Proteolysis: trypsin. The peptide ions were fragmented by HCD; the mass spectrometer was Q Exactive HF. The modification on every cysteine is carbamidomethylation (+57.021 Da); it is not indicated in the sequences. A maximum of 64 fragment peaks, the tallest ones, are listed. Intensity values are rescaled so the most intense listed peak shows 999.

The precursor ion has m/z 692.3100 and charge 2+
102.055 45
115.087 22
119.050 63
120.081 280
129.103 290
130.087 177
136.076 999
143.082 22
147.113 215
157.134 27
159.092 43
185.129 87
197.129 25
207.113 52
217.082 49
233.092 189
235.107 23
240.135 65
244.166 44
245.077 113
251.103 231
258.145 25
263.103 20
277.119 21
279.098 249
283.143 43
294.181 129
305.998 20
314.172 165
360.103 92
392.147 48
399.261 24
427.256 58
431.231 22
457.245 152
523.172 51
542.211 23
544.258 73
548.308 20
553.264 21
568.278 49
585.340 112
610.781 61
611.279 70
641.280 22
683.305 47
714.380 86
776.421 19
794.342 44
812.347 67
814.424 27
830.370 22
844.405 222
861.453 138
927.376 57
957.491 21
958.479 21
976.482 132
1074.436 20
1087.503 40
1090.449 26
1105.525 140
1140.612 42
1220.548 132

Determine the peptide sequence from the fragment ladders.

A neutral mass of 1382.605 Da follows from the precursor at m/z 692.3100 with charge 2+.

y ions: C-terminus first, starting mass water plus a proton (19.018):
y1 147.113: +128.095 = K
y2 294.181: +147.068 = F
y3 457.245: +163.064 = Y
y4 585.340: +128.095 = K
y5 714.380: +129.040 = E
y6 861.453: +147.073 = F
y7 976.482: +115.029 = D
y8 1105.525: +129.043 = E
y9 1220.548: +115.023 = D
Step from the final y ion to the whole peptide (MH+): 163.06 = Y

b ladder as read from the N-terminus, with a proton (1.007) as the base:
b2 279.098: +278.091 = possibly D + Y, or F + M, or M + M(+15.99) (order not shown)
b4 523.172: +244.074 = possibly D + E, or M(+15.99) + P (order not shown)
b(n) 927.376: +404.204 = a stretch of undetermined residues
b(n) 1090.449: +163.073 = Y
Step from the final b ion to the whole peptide (MH+ - H2O): 275.15 = possibly F + K (order not shown)

Peptide match YDEDFEKYFK; calc. mass 1382.603 Da.

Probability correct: 99%
Matched peaks:
y(1)	147.113
y(2)	294.181
y(3)	457.245
y(4)	585.340
y(5)	714.380
y(6)	861.453
y(6)(2+)	431.231
y(7)	976.482
y(8)	1105.525
y(8)(2+)	553.264
y(9)	1220.548
y(9)(2+)	610.781
b(2)	279.098
b(4)	523.172
b(7)	927.376
b(8)	1090.449
y(1)-H2O	129.103
y(1)-NH3	130.087
y(7)-H2O	958.479
y(8)-H2O	1087.503
y(8)-H2O(2+)	544.258
a(2)	251.103
precursor-H2O(2+)	683.305
internal-DE-CO	217.082
internal-DF-CO	235.107
internal-EK-H2O	240.135
internal-DE	245.077
internal-EK	258.145
internal-DF	263.103
internal-FE	277.119
internal-DED	360.103
internal-EDF	392.147
internal-FEKY	568.278
imm. E	102.055
imm. F	120.081
imm. Y	136.076
y(9)(2+) M+1	611.279